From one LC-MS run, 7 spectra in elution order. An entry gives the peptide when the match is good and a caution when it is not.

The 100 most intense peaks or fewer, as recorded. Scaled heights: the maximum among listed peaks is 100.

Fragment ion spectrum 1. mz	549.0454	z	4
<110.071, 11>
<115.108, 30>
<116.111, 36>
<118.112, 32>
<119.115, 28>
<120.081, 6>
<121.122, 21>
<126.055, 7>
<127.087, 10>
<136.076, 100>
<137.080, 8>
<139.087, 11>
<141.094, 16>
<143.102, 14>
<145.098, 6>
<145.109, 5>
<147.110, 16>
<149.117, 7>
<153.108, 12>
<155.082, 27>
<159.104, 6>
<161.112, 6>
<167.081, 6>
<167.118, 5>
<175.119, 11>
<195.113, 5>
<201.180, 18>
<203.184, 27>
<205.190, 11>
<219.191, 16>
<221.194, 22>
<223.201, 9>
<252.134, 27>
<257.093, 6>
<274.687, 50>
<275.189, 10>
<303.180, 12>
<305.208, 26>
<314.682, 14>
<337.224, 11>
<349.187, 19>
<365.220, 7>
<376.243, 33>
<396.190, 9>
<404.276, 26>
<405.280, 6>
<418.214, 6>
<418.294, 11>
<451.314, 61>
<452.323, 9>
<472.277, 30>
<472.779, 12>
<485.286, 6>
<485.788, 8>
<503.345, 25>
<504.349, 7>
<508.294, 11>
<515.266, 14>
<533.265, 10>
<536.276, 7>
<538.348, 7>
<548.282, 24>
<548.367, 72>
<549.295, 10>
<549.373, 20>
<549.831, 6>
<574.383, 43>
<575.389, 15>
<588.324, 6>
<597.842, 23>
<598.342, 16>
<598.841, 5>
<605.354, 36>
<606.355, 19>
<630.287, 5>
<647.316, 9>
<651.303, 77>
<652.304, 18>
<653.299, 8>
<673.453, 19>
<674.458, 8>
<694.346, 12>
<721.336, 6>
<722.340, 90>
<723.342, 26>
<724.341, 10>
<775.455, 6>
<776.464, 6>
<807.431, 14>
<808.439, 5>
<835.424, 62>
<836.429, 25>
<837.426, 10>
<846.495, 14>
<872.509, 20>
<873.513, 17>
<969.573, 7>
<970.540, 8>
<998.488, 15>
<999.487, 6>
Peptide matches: {"(itraq8)-AC(cam)DALYPPGPPSNPK(itraq8) at M+1": 0.99}
Fragment ions:
y1	451.314
y2²⁺	274.687
y5	846.495
y6²⁺	472.277
y9²⁺	597.842
b1	376.243
b2	536.276
b3	651.303
b4	722.340
b5	835.424
b6	998.488
a4	694.346
a5	807.431
int(PG-CO)	127.087
int(PG)	155.082
int(PP-CO)	167.118
int(PP)	195.113
int(PPG)	252.134
int(PPGP)	349.187
int(PPGPPS)	533.265
imm. Y	136.076
reporter ion	115.108
reporter ion	116.111
reporter ion	118.112
reporter ion	119.115
reporter ion	121.122
imm. Y isotope	137.080
y2²⁺ isotope	275.189
y6²⁺ isotope	472.779
y9²⁺ isotope	598.342
y9²⁺ 2nd isotope	598.841
b3 isotope	652.304
b4 isotope	723.342
b4 2nd isotope	724.341
a5 isotope	808.439
b5 isotope	836.429
b5 2nd isotope	837.426
b6 isotope	999.487

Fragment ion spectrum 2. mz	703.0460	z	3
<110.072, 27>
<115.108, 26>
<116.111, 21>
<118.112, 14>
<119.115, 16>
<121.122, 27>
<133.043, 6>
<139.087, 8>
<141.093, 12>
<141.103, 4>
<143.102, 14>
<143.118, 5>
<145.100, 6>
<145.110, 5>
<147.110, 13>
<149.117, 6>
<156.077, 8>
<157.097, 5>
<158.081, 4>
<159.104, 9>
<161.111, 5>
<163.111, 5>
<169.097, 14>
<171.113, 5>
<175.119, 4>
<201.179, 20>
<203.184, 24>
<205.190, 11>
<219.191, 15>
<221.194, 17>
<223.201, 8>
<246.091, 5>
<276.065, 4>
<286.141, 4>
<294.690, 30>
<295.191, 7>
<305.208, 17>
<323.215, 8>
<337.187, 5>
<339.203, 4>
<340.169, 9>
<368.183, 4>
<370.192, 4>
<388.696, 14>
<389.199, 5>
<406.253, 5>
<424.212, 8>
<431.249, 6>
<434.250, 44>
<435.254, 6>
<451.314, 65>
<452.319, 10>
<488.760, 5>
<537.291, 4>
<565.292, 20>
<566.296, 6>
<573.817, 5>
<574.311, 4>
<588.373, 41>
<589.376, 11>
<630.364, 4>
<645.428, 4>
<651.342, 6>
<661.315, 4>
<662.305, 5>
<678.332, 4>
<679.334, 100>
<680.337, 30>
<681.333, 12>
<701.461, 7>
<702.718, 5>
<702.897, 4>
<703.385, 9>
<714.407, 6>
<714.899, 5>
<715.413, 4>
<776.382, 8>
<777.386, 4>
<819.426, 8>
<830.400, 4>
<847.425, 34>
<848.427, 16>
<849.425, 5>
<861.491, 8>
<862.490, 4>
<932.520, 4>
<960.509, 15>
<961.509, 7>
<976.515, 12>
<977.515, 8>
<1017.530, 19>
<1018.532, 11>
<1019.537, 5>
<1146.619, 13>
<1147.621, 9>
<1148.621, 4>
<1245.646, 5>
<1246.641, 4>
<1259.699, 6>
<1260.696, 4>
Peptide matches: {"(itraq8)-EMNPALGIDC(cam)LHK(itraq8) at M+1": 0.99}
Fragment ions:
y1	451.314
y2	588.373
y2²⁺	294.690
y4	861.491
y4²⁺	431.249
y5	976.515
y5²⁺	488.760
y7	1146.619
y7²⁺	573.817
y8	1259.699
y8²⁺	630.364
y10²⁺	714.407
b1	434.250
b2	565.292
b3	679.334
b4	776.382
b5	847.425
b6	960.509
b7	1017.530
b9	1245.646
b3-H2O	661.315
b3-NH3	662.305
b5-NH3	830.400
a1	406.253
a2	537.291
a3	651.342
a5	819.426
int(PA-CO)	141.103
int(LG-CO)	143.118
int(PA)	169.097
int(LG)	171.113
int(MN)	246.091
int(DC(cam))	276.065
int(GID)	286.141
int(PALG)	339.203
imm. H	110.072
imm. C(cam)	133.043
reporter ion	115.108
reporter ion	116.111
reporter ion	118.112
reporter ion	119.115
reporter ion	121.122
y2²⁺ isotope	295.191
b1 isotope	435.254
y1 isotope	452.319
b2 isotope	566.296
y2 isotope	589.376
b3 isotope	680.337
b4 isotope	777.386
b5 isotope	848.427
b5 2nd isotope	849.425
y4 isotope	862.490
b6 isotope	961.509
y5 isotope	977.515
b7 isotope	1018.532
b7 2nd isotope	1019.537
y7 isotope	1147.621
y7 2nd isotope	1148.621
b9 isotope	1246.641
y8 isotope	1260.696

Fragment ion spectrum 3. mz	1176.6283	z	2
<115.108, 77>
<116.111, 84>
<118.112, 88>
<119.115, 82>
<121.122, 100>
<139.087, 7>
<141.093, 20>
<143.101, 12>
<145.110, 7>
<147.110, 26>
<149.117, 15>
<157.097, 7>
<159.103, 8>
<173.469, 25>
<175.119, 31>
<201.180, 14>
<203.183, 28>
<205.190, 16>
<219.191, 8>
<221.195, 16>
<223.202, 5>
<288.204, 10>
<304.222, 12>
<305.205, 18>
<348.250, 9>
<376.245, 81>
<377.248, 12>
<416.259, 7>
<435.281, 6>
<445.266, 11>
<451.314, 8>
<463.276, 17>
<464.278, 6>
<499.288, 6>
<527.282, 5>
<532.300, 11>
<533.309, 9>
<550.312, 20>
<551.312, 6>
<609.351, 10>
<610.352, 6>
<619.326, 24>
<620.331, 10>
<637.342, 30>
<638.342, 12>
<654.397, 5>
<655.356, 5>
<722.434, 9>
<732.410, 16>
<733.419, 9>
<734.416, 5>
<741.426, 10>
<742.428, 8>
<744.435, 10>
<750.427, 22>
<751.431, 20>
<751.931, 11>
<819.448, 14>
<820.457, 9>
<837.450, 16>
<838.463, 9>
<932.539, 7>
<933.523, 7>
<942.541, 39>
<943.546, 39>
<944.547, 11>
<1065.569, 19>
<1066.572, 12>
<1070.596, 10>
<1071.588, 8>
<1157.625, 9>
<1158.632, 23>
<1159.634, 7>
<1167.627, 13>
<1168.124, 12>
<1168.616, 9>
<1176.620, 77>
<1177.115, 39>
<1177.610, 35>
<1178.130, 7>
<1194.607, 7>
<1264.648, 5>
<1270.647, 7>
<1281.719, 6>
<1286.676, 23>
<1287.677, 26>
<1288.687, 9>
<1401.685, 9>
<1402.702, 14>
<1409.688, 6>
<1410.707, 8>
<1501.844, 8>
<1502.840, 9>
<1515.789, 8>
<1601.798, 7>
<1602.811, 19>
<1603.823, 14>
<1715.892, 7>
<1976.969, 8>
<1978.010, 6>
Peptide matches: {"(itraq8)-ASSSISIDESQPTTNIQIR at M+1": 0.90}
Fragment ions:
y1	175.119
y2	288.204
y3	416.259
y6	744.435
y8	942.541
y9	1070.596
y10	1157.625
y11	1286.676
y12	1401.685
y14	1601.798
b1	376.245
b2	463.276
b3	550.312
b4	637.342
b5	750.427
b6	837.450
b8	1065.569
b9	1194.607
b11	1409.688
y9-NH3²⁺	527.282
b2-H2O	445.266
b3-H2O	532.300
b4-H2O	619.326
b5-H2O	732.410
b6-H2O	819.448
b7-H2O	932.539
a1	348.250
a2	435.281
a4	609.351
a5	722.434
precursor-NH3²⁺	1167.627
reporter ion	115.108
reporter ion	116.111
reporter ion	118.112
reporter ion	119.115
reporter ion	121.122
b1 isotope	377.248
b2 isotope	464.278
b3 isotope	551.312
a4 isotope	610.352
b4-H2O isotope	620.331
b4 isotope	638.342
b5-H2O isotope	733.419
b5-H2O 2nd isotope	734.416
b5 isotope	751.431
b6-H2O isotope	820.457
y8 isotope	943.546
y8 2nd isotope	944.547
b8 isotope	1066.572
y10 isotope	1158.632
y10 2nd isotope	1159.634
precursor-NH3²⁺ isotope	1168.124
precursor-NH3²⁺ 2nd isotope	1168.616
y11 isotope	1287.677
y11 2nd isotope	1288.687
y14 isotope	1602.811
y14 2nd isotope	1603.823

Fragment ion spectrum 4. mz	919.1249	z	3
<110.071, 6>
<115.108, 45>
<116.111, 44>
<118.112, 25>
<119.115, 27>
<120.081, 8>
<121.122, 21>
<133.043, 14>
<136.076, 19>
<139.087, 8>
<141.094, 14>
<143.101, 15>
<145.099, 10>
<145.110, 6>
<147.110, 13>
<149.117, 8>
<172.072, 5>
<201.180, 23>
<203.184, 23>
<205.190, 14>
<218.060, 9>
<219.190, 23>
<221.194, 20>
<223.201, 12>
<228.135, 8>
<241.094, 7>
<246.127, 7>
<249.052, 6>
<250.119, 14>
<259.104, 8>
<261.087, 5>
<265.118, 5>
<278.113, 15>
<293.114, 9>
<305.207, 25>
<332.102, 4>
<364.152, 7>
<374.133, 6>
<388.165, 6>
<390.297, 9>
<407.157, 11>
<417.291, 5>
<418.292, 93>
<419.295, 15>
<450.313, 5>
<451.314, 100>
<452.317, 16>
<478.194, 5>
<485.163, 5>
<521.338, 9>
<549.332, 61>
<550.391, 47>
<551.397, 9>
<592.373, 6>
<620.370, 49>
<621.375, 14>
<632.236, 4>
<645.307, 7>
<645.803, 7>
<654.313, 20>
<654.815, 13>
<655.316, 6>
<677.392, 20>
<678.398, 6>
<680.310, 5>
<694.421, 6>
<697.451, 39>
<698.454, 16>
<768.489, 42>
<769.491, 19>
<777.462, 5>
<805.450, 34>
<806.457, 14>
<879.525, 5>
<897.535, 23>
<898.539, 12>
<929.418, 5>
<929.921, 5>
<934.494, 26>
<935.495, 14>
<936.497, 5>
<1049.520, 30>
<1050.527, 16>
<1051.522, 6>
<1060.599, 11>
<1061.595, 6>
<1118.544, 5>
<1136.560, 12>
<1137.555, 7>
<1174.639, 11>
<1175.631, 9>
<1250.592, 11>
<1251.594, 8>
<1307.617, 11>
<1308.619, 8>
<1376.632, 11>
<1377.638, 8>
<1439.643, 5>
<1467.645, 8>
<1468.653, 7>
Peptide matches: {"(itraq8)-LMAGQEDSNGC(cam)INYEAFVK(itraq8) at M+1": 0.99}
Fragment ions:
y1	451.314
y2	550.391
y3	697.451
y4	768.489
y5	897.535
y6	1060.599
y7	1174.639
b1	418.292
b2	549.332
b3	620.370
b4	677.392
b5	805.450
b6	934.494
b7	1049.520
b8	1136.560
b9	1250.592
b10	1307.617
b11	1467.645
y5-H2O	879.525
b8-H2O	1118.544
a1	390.297
a2	521.338
a3	592.373
a5	777.462
a11	1439.643
int(NG)	172.072
int(GC(cam))	218.060
int(IN)	228.135
int(SNG-H2O)	241.094
int(NY-CO)	250.119
int(SNG)	259.104
int(YE-CO)	265.118
int(NY)	278.113
int(YE)	293.114
int(NGC(cam))	332.102
int(YEA)	364.152
int(C(cam)IN)	388.165
int(NYE)	407.157
int(NYEA)	478.194
imm. C(cam)	133.043
imm. Y	136.076
reporter ion	115.108
reporter ion	116.111
reporter ion	118.112
reporter ion	119.115
reporter ion	121.122
b1 isotope	419.295
y1 isotope	452.317
y2 isotope	551.397
b3 isotope	621.375
b4 isotope	678.398
y3 isotope	698.454
y4 isotope	769.491
b5 isotope	806.457
y5 isotope	898.539
b6 isotope	935.495
b6 2nd isotope	936.497
b7 isotope	1050.527
b7 2nd isotope	1051.522
y6 isotope	1061.595
b8 isotope	1137.555
b9 isotope	1251.594
b10 isotope	1308.619
b11 isotope	1468.653

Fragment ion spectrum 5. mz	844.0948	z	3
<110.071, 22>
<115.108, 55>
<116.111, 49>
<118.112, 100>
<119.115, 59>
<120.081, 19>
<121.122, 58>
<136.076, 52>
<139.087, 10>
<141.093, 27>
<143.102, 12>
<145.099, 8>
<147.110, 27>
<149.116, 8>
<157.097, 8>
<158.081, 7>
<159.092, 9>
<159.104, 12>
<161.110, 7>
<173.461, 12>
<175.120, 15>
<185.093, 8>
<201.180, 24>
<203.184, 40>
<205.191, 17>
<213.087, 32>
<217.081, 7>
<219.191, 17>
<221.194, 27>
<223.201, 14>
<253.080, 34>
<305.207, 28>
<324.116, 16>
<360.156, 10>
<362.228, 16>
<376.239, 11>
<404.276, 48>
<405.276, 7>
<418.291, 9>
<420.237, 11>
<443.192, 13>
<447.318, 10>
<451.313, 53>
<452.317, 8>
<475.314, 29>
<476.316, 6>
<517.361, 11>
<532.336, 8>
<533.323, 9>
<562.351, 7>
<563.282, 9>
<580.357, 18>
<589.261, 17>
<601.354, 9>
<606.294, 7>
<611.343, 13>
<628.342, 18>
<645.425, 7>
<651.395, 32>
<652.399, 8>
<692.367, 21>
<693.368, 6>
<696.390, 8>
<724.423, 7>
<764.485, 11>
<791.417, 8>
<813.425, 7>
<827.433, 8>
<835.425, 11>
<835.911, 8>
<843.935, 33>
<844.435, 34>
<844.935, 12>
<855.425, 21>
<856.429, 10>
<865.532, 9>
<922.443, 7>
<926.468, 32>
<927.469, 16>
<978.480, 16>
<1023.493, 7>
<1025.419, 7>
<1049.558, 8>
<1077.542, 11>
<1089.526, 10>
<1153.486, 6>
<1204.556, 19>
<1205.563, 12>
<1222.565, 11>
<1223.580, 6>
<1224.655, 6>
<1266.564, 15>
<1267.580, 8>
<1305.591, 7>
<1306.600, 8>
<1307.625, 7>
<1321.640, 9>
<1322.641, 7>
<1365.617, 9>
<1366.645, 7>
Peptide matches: {"(itraq8)-GIGC(cam)YAYDTPDFTLAEK(itraq8) at M+1": 0.99}
Fragment ions:
y1	451.313
y2	580.357
y3	651.395
y4	764.485
y5	865.532
y8	1224.655
b1	362.228
b2	475.314
b3	532.336
b4	692.367
b5	855.425
b6	926.468
b7	1089.526
b8	1204.556
b9	1305.591
y2-H2O	562.351
a2	447.318
a5	827.433
imm. Y	136.076
reporter ion	115.108
reporter ion	116.111
reporter ion	118.112
reporter ion	119.115
reporter ion	121.122
y1 isotope	452.317
b2 isotope	476.316
y3 isotope	652.399
b4 isotope	693.368
b5 isotope	856.429
b6 isotope	927.469
b8 isotope	1205.563
b9 isotope	1306.600

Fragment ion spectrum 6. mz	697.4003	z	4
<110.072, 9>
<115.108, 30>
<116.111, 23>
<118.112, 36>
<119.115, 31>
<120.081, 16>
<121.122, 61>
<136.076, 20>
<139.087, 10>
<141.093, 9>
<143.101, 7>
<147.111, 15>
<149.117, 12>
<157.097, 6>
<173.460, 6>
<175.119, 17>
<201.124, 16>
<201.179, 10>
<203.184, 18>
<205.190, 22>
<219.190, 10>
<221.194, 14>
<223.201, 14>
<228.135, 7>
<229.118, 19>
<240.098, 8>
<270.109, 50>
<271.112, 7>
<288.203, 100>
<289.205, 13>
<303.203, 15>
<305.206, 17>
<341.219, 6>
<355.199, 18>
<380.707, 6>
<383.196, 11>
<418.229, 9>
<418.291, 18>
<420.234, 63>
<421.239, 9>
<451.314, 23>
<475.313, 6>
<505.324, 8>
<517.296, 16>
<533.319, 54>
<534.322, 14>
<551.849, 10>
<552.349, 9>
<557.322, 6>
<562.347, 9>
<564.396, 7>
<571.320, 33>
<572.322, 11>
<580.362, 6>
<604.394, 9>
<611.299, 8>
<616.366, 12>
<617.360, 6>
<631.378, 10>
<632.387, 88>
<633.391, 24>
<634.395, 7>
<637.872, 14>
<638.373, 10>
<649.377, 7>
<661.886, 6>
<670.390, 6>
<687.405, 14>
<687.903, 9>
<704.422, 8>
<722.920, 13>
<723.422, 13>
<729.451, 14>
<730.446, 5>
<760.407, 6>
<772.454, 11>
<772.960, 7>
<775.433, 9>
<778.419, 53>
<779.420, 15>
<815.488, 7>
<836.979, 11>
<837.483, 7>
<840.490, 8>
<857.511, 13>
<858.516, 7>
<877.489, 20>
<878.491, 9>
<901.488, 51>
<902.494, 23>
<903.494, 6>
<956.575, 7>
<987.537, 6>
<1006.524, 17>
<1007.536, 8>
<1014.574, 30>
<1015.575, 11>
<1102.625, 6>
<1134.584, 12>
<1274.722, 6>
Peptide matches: {"(itraq8)-DIVPGDIVEVAVGDK(itraq8)VPADLR at M+1": 0.50, "(itraq8)-DIVPGDIVEVAVGDK(itraq8)VPADIR at M+1": 0.50}
Mass alone cannot separate the I and L versions.
Fragment ions (first sequence):
y1	175.119
y2	288.203
y5	571.320
y6	670.390
y7²⁺	551.849
y9	1274.722
y9²⁺	637.872
y10²⁺	687.405
y11²⁺	722.920
y12²⁺	772.454
y13²⁺	836.979
b1	420.234
b2	533.319
b3	632.387
b4	729.451
b6	901.488
b7	1014.574
a2	505.324
a3	604.394
int(VG)	157.097
int(DI-CO)	201.124
int(AVG)	228.135
int(DI)	229.118
int(PGD)	270.109
int(PGDIVE)	611.299
int(VGDK(itraq8))	704.422
reporter ion	115.108
reporter ion	116.111
reporter ion	118.112
reporter ion	119.115
reporter ion	121.122
int(PGD) isotope	271.112
y2 isotope	289.205
b1 isotope	421.239
b2 isotope	534.322
y7²⁺ isotope	552.349
y5 isotope	572.322
b3 isotope	633.391
b3 2nd isotope	634.395
y9²⁺ isotope	638.373
y10²⁺ isotope	687.903
y11²⁺ isotope	723.422
y12²⁺ isotope	772.960
y13²⁺ isotope	837.483
b6 isotope	902.494
b6 2nd isotope	903.494
b7 isotope	1015.575

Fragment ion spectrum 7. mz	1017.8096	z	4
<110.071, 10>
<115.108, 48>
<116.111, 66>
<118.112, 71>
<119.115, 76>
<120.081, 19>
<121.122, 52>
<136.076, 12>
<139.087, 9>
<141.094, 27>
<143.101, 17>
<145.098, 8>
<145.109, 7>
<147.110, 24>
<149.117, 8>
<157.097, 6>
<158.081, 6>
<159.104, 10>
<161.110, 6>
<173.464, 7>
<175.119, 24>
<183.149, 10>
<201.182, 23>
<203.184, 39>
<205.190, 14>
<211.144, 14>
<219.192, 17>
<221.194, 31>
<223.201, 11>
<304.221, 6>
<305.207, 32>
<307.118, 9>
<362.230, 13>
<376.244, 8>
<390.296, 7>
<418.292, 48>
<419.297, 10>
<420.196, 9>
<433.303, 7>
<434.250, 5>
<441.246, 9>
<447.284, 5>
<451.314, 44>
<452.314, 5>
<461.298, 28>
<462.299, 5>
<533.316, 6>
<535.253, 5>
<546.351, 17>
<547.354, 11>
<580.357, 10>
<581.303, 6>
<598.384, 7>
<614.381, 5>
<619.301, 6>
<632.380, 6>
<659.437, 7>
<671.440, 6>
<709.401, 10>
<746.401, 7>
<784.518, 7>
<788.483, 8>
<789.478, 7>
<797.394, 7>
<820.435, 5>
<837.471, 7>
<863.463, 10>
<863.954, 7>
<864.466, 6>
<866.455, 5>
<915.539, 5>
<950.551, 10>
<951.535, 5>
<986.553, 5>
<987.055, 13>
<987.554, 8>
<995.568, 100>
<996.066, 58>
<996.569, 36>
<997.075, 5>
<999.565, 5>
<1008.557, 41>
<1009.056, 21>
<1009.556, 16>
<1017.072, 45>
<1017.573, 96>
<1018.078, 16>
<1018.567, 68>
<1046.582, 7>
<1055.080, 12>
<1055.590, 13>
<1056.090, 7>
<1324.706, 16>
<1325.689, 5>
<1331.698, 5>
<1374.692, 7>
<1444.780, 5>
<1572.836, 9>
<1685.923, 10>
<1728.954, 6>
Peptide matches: {"(itraq8)-GVPIIFADELDDSK(itraq8)PPPSSSMPLILQEEK(itraq8) at M+3": 0.85}
Fragment ions:
y1	451.314
y2	580.357
y3	709.401
y5	950.551
b1	362.230
b2	461.298
b4	671.440
b5	784.518
b14²⁺	1055.080
y4-NH3	820.435
b14-NH3²⁺	1046.582
a2	433.303
reporter ion	115.108
reporter ion	116.111
reporter ion	118.112
reporter ion	119.115
reporter ion	121.122
y1 isotope	452.314
b2 isotope	462.299
b14²⁺ isotope	1055.590
b14²⁺ 2nd isotope	1056.090

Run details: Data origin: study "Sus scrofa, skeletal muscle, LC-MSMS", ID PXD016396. The biological source of the sample is Sus scrofa domesticus. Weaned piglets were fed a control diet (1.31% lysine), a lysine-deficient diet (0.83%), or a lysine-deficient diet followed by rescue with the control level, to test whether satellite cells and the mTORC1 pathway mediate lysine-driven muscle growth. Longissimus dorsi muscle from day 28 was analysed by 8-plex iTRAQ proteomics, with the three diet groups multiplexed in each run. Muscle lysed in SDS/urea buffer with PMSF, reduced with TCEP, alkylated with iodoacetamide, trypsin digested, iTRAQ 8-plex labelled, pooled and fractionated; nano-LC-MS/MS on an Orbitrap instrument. The sample: run type: fraction series; strain: Duroc x Landrace x Large White crossbred; material: longissimus dorsi skeletal muscle; multiplexed diets: control (1.31% lysine), lysine deficiency (0.83% lysine), lysine rescue, pooled reference; fraction: 14. Protease for the digest: trypsin. Tandem mass spectra were obtained on Orbitrap Fusion by means of HCD fragmentation.